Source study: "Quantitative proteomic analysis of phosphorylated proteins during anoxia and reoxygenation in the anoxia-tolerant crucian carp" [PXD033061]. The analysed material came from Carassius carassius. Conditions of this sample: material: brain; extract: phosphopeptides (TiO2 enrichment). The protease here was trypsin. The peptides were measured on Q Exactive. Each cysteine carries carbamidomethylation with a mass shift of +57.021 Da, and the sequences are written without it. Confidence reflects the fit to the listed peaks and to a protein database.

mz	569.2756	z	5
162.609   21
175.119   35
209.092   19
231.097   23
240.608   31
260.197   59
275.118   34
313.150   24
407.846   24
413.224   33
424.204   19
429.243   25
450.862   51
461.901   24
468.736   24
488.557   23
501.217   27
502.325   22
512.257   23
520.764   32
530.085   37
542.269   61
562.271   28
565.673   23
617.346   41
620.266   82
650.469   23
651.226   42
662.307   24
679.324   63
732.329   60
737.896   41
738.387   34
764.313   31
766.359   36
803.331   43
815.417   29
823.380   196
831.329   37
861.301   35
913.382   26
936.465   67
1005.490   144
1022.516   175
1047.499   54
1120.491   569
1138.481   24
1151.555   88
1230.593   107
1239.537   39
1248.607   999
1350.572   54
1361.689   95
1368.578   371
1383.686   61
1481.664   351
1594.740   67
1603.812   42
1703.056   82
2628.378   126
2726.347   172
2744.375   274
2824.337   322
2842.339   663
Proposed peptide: RRS(+79.97)S(+79.97)ALVAHTELLPSQLGSHETHR, 99%
Share of listed intensity explained: 70% | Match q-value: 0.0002
Peak labels: y1 +R 175.119 | y3 +TH 413.224 | y4 +E 542.269 | y5 +H 679.324 | y6 +S 766.359 | y7 +G 823.380 | y8 +L 936.465 | y8²⁺ 468.736 | y10 +SQ 1151.555 | y11 +P 1248.607 | y12 +L 1361.689 | y13²⁺ +L 737.896 | y14 +E 1603.812 | b3²⁺ +RRS(+79.97) 240.608 | b6 +S(+79.97)AL 831.329 | b8²⁺ +VA 501.217 | b9 +H 1138.481 | b10 +T 1239.537 | b10²⁺ 620.266 | b11 +E 1368.578 | b12 +L 1481.664 | b13 +L 1594.740 | y5-NH3 662.307 | y9-NH3 1047.499 | y11-H2O 1230.593 | b4-H3PO4²⁺ 275.118 | b9-H2O 1120.491 | b9-H3PO4²⁺ 520.764 | b11-H2O 1350.572 | b12-H3PO4 1383.686 | b12-H2O²⁺ 732.329 | a6 803.331 | p-H2O⁵⁺ 565.673 | p 2842.339 | int TE 231.097 | int PSQ 313.150